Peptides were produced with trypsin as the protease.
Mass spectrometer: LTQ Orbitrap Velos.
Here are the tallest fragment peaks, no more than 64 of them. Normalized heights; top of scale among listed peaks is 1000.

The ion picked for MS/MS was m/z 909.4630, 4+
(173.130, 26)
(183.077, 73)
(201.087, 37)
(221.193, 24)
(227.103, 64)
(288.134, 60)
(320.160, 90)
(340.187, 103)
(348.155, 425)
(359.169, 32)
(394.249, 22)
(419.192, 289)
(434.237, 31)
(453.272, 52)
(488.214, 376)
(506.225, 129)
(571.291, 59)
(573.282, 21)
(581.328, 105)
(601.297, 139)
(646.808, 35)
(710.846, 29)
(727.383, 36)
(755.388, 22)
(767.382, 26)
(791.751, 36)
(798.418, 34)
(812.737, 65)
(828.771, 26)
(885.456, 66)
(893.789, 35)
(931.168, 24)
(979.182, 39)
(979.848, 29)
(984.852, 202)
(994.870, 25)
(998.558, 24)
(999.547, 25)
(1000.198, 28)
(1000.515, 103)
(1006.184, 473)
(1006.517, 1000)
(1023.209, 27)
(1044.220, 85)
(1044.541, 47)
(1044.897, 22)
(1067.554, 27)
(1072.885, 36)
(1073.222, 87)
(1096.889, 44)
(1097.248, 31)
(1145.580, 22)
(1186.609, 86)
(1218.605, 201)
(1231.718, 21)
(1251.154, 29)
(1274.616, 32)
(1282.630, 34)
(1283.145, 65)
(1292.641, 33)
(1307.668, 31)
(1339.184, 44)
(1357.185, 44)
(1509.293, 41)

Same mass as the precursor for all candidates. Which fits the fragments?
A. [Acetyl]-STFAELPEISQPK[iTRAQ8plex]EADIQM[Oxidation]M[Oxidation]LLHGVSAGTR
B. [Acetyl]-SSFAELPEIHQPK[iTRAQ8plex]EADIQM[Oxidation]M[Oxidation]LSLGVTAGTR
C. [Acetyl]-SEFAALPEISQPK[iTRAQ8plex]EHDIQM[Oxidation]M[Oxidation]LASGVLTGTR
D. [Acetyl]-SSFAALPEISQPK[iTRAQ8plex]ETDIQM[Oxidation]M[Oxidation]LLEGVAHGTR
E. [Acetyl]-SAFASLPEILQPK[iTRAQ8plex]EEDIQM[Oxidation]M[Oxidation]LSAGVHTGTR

Choose E, [Acetyl]-SAFASLPEILQPK[iTRAQ8plex]EEDIQM[Oxidation]M[Oxidation]LSAGVHTGTR. Matched b and y ion counts: 0 for A, 2 for B, 3 for C, 5 for D and 20 for E.

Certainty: high, 99%
Annotated peaks:
y24³⁺+i	1006.52
y24³⁺	1006.18
b3	348.16
b5-H2O	488.21
b4	419.19
y19²⁺	1218.61
b6-H2O	601.30
b5	506.23
internal-PEILQ	581.33
internal-LPE	340.19
a3	320.16
y26³⁺+i	1073.22
y19-CH4SO²⁺	1186.61
b2-H2O	183.08
y9	885.46
y19³⁺	812.74
internal-PE	227.10
y5	571.29
internal-LPEI	453.27
y21²⁺	1339.18
b2	201.09
y7	727.38
y26³⁺	1072.89
y12²⁺	646.81
y8	798.42
y20²⁺	1282.63
y12-H2O	1274.62
y4	434.24
y13²⁺	710.85
y14²⁺	767.38
y11	1145.58
y11²⁺	573.28